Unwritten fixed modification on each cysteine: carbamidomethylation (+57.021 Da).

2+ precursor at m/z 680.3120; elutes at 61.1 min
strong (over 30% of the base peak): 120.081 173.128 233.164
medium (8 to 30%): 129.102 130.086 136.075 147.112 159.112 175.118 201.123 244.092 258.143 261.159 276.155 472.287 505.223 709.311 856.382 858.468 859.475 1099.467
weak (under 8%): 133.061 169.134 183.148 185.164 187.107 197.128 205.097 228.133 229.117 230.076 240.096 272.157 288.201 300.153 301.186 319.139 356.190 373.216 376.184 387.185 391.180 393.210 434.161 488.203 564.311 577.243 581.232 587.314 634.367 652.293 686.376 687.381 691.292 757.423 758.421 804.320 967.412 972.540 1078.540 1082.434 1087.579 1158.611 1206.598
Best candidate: FIDQFGFNDEK, probability 0.99
Mods: none
Elemental formula: C63H86N14O20
Calculated monoisotopic mass: 1358.6143 Da
Mass error: -3.6 ppm
Share of listed intensity explained: 60%
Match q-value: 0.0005
Protein's organism: Mus musculus
Precursor neutral mass: 1358.609 Da
Order taken from the database: F1-I2
Matched peaks:
| m/z | ion |
|---|---|
| 120.081 | imm(F) |
| 129.102 | y1-H2O |
| 130.086 | y1-NH3 |
| 147.112 | y1 |
| 201.123 | internal ID-CO |
| 205.097 | internal FG |
| 229.117 | internal ID |
| 230.076 | internal ND |
| 233.164 | a2 |
| 244.092 | internal DQ |
| 258.143 | y2-H2O |
| 261.159 | b2 |
| 276.155 | y2 |
| 319.139 | internal GFN |
| 376.184 | b3 |
| 391.180 | y3 |
| 488.203 | y4-NH3 |
| 505.223 | y4 |
| 652.293 | y5 |
| 691.292 | y6-H2O |
| 709.311 | y6 |
| 856.382 | y7 |
| 967.412 | y8-NH3 |
| 1082.434 | y9-NH3 |
| 1099.467 | y9 |

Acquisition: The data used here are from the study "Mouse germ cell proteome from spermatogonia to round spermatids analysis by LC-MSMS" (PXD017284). Source organism: Mus musculus. Sample details: material: male germ cells; fraction: fraction 2. The digesting enzyme was trypsin. These are HCD spectra acquired on Q Exactive HF.